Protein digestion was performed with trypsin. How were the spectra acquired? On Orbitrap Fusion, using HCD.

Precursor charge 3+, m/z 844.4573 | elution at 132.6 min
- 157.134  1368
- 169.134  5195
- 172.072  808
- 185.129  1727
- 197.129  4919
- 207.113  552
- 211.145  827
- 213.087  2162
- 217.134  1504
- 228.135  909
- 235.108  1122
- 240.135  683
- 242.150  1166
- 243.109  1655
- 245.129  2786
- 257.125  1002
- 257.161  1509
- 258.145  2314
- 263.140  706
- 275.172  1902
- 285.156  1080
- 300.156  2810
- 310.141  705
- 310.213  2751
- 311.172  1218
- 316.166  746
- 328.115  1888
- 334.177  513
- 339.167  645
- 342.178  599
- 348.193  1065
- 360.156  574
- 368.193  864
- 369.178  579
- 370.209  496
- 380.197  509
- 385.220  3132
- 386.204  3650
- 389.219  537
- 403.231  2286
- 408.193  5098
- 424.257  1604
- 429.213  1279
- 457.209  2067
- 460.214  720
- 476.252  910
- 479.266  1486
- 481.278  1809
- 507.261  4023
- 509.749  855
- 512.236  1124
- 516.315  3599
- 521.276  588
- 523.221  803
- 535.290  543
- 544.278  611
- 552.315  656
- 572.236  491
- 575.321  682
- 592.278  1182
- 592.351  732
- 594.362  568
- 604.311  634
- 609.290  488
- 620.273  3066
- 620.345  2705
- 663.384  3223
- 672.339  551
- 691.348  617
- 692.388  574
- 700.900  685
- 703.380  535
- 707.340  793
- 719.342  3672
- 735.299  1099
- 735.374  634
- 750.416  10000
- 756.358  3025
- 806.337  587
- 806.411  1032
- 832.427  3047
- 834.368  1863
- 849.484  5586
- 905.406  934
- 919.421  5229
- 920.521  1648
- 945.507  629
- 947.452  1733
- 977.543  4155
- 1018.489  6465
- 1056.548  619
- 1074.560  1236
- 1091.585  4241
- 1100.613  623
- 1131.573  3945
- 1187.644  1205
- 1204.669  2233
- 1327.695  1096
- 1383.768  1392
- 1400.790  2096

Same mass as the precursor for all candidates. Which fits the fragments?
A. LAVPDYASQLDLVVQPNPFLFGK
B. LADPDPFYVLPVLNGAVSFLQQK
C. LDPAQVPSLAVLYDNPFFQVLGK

Choice B (LADPDPFYVLPVLNGAVSFLQQK). The matched b and y ions number 1 for A, 21 for B and 0 for C.

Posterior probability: 0.99
Peak identities: 157.134 = a2; 169.134 = int(PV-CO); 172.072 = int(NG); 185.129 = b2; 197.129 = int(PV); 207.113 = int(SF-CO); 211.145 = int(LP); 213.087 = int(DP); 217.134 = int(PF-CO); 228.135 = int(LN); 235.108 = int(SF); 242.150 = int(LQ); 243.109 = int(NGA); 245.129 = int(PF); 257.125 = int(QQ); 257.161 = y2-H2O; 258.145 = y2-NH3; 263.140 = int(YV); 275.172 = y2; 285.156 = int(LNG); 300.156 = b3; 310.141 = int(PDP); 310.213 = int(VLP); 316.166 = int(VSF-H2O); 328.115 = int(DPD); 334.177 = int(VSF); 342.178 = int(NGAV); 348.193 = int(SFL); 360.156 = int(DPF); 370.209 = int(LQQ); 385.220 = y3-H2O; 386.204 = y3-NH3; 389.219 = int(FLQ); 403.231 = y3; 408.193 = int(PFY); 424.257 = int(PVLN); 457.209 = int(PDPF); 476.252 = int(SFLQ); 481.278 = int(PVLNG); 507.261 = int(PFYV); 512.236 = b5; 516.315 = y4; 523.221 = int(DPFY); 552.315 = int(PVLNGA); 609.290 = b6; 620.273 = int(PDPFY); 620.345 = int(PFYVL); 663.384 = y5; 692.388 = y13-NH3²⁺; 700.900 = y13²⁺; 719.342 = int(PDPFYV); 750.416 = y6; 756.358 = b7; 849.484 = y7; 919.421 = b8; 920.521 = y8; 977.543 = y9; 1018.489 = b9; 1074.560 = y10-NH3; 1091.585 = y10; 1131.573 = b10; 1187.644 = y11-NH3; 1204.669 = y11; 1327.695 = b12; 1383.768 = y13-NH3; 1400.790 = y13